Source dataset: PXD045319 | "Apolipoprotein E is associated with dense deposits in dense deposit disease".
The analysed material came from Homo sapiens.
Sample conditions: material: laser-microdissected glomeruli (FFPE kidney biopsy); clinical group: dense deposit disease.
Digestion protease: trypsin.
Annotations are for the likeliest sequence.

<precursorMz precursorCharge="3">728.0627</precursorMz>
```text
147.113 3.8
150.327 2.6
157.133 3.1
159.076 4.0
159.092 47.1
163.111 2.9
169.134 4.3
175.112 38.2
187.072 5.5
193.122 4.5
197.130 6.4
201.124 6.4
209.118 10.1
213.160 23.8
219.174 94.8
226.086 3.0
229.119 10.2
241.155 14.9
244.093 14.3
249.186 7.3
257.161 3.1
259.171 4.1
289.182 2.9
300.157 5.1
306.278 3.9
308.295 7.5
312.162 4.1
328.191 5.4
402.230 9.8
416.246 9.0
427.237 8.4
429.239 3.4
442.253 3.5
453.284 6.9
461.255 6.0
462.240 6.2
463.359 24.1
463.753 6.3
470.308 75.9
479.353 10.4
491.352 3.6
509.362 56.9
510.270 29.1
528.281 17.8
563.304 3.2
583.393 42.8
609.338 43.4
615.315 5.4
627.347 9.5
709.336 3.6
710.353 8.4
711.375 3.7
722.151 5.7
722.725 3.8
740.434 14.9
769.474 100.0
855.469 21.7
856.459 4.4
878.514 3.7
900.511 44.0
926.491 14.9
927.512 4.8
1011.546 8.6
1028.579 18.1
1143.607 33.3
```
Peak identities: 470.308 y4+, 583.393 y5+, 769.474 y6+, 900.511 y7+, 1028.579 y8+, 1143.607 y9+, 241.155 b2+, 427.237 b3+, 528.281 b4+, 627.347 b5+, 740.434 b6+, 855.469 b7+, 926.491 b8+, 257.161 y2-NH3+, 453.284 y4-NH3+, 442.253 y7-NH3++, 1011.546 y8-NH3+, 563.304 y9-H2O++, 510.270 b4-H2O+, 609.338 b5-H2O+, 213.160 a2+, 159.076 internal DA-CO, 169.134 internal PV-CO, 187.072 internal DA, 197.130 internal PV, 201.124 internal TV, 229.119 internal LD, 244.093 internal DQ, 300.157 internal LDA, 159.092 imm W
First choice: (+26.02)-TLWTVLDAIDQMWLPVVR
Reliability: very likely, 85%
Modifications: an acetaldehyde adduct on the N-terminus | Calculated monoisotopic mass: 2181.1656 Da | Precursor mass error: +0.3 ppm | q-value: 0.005 | Measured neutral mass: 2181.166 Da | Order not shown by the fragments: T1-L2, P15-R18